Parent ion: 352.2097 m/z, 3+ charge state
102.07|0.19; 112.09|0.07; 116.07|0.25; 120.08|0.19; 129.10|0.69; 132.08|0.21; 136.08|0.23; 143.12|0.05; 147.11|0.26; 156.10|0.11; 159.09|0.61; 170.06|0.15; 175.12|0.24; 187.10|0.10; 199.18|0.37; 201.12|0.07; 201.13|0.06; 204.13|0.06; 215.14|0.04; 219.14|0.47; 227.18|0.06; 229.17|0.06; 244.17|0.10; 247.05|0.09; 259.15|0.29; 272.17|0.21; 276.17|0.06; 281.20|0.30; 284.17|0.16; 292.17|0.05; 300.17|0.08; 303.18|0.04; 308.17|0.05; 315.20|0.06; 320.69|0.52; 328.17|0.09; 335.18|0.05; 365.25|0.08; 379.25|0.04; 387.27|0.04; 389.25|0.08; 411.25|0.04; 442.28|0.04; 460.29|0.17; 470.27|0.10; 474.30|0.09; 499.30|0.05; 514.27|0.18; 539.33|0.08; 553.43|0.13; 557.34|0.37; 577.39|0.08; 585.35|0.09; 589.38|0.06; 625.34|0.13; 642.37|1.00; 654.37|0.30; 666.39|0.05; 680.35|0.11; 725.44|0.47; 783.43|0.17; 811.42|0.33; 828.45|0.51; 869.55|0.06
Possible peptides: {"ILWGNRPAK": "confident, 99%"}
Modifications: none | Precursor neutral mass: 1053.607 Da | Stretches of unproven order: N5-R6, P7-A8
Peak identities:
ion	m/z
y1	147.11
y3	315.20
y5	585.35
y6	642.37
y7	828.45
b2	227.18
b4	470.27
y6-17	625.34
y7-17	811.42
a2	199.18
a4	442.28
int GNR	328.17
imm R-17	112.09
imm W	159.09

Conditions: The sample was digested using trypsin.